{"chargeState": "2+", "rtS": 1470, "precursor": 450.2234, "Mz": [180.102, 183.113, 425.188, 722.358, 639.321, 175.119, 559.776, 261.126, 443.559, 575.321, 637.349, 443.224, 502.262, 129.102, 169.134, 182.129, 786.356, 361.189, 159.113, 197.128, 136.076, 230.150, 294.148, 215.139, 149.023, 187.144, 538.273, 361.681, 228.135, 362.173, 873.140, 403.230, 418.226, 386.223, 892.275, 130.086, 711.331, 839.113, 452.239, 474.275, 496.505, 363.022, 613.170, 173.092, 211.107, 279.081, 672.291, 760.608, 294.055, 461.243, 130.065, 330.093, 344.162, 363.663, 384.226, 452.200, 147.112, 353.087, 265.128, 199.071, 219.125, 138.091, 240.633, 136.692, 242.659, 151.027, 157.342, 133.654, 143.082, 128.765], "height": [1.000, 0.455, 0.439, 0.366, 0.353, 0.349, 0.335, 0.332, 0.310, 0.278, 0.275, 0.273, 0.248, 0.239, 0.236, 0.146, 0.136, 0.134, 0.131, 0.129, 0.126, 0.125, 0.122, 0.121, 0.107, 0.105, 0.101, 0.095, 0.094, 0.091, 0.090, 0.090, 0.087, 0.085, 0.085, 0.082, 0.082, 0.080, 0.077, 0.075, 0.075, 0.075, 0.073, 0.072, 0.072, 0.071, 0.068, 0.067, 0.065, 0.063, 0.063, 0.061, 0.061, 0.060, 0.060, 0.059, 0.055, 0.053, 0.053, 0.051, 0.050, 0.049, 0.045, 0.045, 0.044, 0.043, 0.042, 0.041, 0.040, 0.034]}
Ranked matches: {"IM[+15.9949]TIMM[+15.9949]K": "very likely"}
Modifications: oxidation on M2 and oxidation on M6
Monoisotopic mass: 898.4326 Da
Bond coverage: 6 of 6
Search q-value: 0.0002
Neutral mass: 898.432 Da
Order not fixed by the main ion series: none
Identified fragments:
| m/z | ion |
|---|---|
| 129.102 | y_1-H2O |
| 130.086 | y_1-NH3 |
| 147.112 | y_1 |
| 197.128 | b_2-CH4SO |
| 230.150 | y_2-CH4SO |
| 261.126 | b_2 |
| 294.148 | y_2 |
| 344.162 | b_3-H2O |
| 361.189 | y_3-CH4SO |
| 362.173 | b_3 |
| 418.226 | precursor-CH4SO 2+ |
| 425.188 | y_3 |
| 474.275 | y_4-CH4SO |
| 538.273 | y_4 |
| 575.321 | y_5-CH4SO |
| 639.321 | y_5 |
| 722.358 | y_6-CH4SO |
| 786.356 | y_6 |

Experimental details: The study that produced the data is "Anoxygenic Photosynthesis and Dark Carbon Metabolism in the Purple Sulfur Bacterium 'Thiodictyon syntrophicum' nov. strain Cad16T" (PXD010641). Biological source: Candidatus Thiodictyon syntrophicum str. Cad16. Sample conditions: strain: Cad16T; genome: GCA_002813775.1; material: cells from in situ dialysis bag culture; medium: autotrophic Pfennig's medium II; setting: Lake Cadagno chemocline, in situ. Digest: trypsin. Instrument: Q Exactive (fragmentation by HCD).